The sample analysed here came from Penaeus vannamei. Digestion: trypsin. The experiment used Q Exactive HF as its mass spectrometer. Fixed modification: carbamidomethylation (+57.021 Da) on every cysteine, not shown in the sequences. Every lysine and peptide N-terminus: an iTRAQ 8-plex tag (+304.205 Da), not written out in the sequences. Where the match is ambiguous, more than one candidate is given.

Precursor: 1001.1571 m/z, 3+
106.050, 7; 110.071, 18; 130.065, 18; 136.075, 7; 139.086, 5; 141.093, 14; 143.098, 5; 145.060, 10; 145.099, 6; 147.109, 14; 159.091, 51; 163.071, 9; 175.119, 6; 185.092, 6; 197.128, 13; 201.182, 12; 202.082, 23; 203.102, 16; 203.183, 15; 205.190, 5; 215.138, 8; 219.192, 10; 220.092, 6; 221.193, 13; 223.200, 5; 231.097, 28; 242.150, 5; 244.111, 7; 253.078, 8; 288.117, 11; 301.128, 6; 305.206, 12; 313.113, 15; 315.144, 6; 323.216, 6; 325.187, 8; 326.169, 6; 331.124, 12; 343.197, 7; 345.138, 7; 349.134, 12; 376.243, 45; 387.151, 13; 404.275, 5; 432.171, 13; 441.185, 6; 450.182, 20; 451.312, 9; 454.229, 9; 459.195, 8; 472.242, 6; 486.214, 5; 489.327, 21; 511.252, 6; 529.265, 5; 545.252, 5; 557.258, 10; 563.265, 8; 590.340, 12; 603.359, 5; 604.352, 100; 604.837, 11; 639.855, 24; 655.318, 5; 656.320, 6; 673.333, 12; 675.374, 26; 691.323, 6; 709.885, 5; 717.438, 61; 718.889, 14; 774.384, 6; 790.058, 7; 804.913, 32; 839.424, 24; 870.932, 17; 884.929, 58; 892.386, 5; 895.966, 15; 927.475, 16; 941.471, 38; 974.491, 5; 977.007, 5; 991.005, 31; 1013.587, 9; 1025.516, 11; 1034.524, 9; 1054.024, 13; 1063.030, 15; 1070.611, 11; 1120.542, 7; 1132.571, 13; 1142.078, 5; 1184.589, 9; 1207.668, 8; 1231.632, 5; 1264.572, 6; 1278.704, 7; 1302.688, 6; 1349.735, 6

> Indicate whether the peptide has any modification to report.
Modifications to report: none.

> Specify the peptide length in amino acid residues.
Residue count: 28.

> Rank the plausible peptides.
AIDIPAQGHAASGDCIVSGWGALTEGGS
Estimated confidence: 99%

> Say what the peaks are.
{"y1+": 106.050, "imm. H": 110.071, "y2-H2O+": 145.060, "imm. W": 159.091, "y2+": 163.071, "internal LT-H2O": 197.128, "y3-H2O+": 202.082, "internal TE-CO": 203.102, "internal LT": 215.138, "y3+": 220.092, "internal TE": 231.097, "internal GAL": 242.150, "internal TEG": 288.117, "internal GWG": 301.128, "internal WGA": 315.144, "internal DIP": 326.169, "y4-H2O+": 331.124, "internal GALT": 343.197, "internal TEGG": 345.138, "y4+": 349.134, "b1+": 376.243, "y5-H2O+": 432.171, "y5+": 450.182, "b2+": 489.327, "y6-H2O+": 545.252, "y6+": 563.265, "b3+": 604.352, "b10++": 639.855, "b11++": 675.374, "y8+": 691.323, "b12-H2O++": 709.885, "b4+": 717.438, "b12++": 718.889, "b14++": 804.913, "b15++": 884.929, "b16++": 941.471, "b17++": 991.005, "b7+": 1013.587, "b18-H2O++": 1025.516, "b18++": 1034.524, "b19-H2O++": 1054.024, "b19++": 1063.030, "b8+": 1070.611, "b21++": 1184.589, "b9+": 1207.668, "b10+": 1278.704, "b11+": 1349.735}

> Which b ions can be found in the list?
b1, b2, b3, b4, b7, b8, b9, b10, b11, b12, b14, b15, b16, b17, b18, b19 and b21.

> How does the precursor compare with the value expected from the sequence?
Computed m/z 1001.1591, giving -2.0 ppm error.